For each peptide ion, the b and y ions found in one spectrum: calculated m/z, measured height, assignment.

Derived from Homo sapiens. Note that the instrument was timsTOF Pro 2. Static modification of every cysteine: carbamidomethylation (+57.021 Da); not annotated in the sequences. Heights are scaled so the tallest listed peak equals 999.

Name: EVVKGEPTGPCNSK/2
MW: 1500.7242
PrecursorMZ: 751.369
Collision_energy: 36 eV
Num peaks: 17
229.118 999 b2
234.145 512 y2
328.187 439 b3
456.282 244 b4
508.218 585 y4
513.303 280 b5
605.271 329 y5
642.346 719 b6
662.293 134 y6
763.340 305 y7
860.393 634 y8
897.468 439 b9
989.436 341 y9
1046.457 292 y10
1174.552 317 y11
1268.594 292 b12
1273.620 402 y12

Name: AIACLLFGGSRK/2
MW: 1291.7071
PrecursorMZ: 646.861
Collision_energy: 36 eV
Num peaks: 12
185.128 185 b2
390.246 259 y3
416.196 601 b4
447.267 305 y4
504.289 481 y5
529.280 509 b5
651.357 999 y6
764.441 370 y7
789.433 305 b7
877.525 185 y8
1037.556 407 y9
1108.593 500 y10

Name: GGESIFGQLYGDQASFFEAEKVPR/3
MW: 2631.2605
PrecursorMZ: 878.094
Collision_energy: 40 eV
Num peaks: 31
244.093 95 b3
272.172 420 y2
331.125 79 b4
350.211 198 y6++
444.209 484 b5
499.335 396 y4
561.801 198 y9++
591.277 428 b6
605.317 206 y10++
628.378 333 y5
640.835 111 y11++
648.299 555 b7
699.415 182 y6
704.865 674 y12++
762.378 404 y13++
790.889 999 y14++
828.457 214 y7
872.420 341 y15++
889.441 166 b9
928.963 468 y16++
975.526 293 y8
992.992 79 y17++
1021.503 484 y18++
1095.037 721 y19++
1122.594 357 y9
1151.579 301 y20++
1195.095 460 y21++
1209.626 95 y10
1224.553 309 b12
1280.663 468 y11
1523.749 79 y13

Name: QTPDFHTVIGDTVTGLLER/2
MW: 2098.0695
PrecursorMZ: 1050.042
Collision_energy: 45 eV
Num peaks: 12
304.162 613 y2
688.399 813 y6
726.321 999 b6
827.368 653 b7
888.515 133 y8
926.437 146 b8
1039.521 599 b9
1060.563 266 y10
1096.542 133 b10
1173.647 306 y11
1272.716 426 y12
1373.763 679 y13

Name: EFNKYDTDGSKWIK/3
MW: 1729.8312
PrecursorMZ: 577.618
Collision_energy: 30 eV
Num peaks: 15
331.205 397 y5++
359.716 999 y6++
417.229 602 y7++
446.276 448 y3
467.753 897 y8++
525.267 999 y9++
574.371 551 y4
606.798 512 y10++
661.403 128 y5
718.425 154 y6
727.867 551 y12++
792.870 397 b13++
833.452 474 y7
934.499 551 y8
1049.526 269 y9

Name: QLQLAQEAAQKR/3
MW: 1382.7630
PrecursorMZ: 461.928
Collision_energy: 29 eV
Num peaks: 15
242.150 306 b2
251.658 116 y4++
303.214 143 y2
351.698 156 y6++
370.208 401 b3
415.728 285 y7++
431.272 510 y3
451.246 523 y8++
502.310 999 y4
507.788 544 y9++
573.347 802 y5
628.359 333 y11++
702.389 673 y6
830.448 265 y7
901.485 170 y8